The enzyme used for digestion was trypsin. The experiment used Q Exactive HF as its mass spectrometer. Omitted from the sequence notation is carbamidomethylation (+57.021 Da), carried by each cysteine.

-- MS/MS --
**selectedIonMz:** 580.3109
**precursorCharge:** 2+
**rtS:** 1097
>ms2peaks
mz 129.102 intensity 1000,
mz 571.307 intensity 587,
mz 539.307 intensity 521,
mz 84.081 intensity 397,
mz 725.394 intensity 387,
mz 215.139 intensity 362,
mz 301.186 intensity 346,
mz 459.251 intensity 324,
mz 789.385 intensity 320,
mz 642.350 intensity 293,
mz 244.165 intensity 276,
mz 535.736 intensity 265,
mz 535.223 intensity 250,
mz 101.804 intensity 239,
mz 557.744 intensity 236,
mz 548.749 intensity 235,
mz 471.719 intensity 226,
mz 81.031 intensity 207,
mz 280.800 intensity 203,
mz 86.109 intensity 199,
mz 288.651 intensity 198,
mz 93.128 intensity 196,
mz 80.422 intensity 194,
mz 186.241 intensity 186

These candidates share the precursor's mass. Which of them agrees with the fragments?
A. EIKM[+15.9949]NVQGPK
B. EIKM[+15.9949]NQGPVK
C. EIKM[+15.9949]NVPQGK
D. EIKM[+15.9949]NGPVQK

(A)

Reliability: confident, 99%
Labelled peaks: 244.165 (y2); 301.186 (y3); 642.350 (y6); 789.385 (y7); 459.251 (y8 2+); 129.102 (y1-H2O); 725.394 (y7-CH4SO); 215.139 (a2); 571.307 (parent-H2O 2+); 84.081 (imm K-NH3)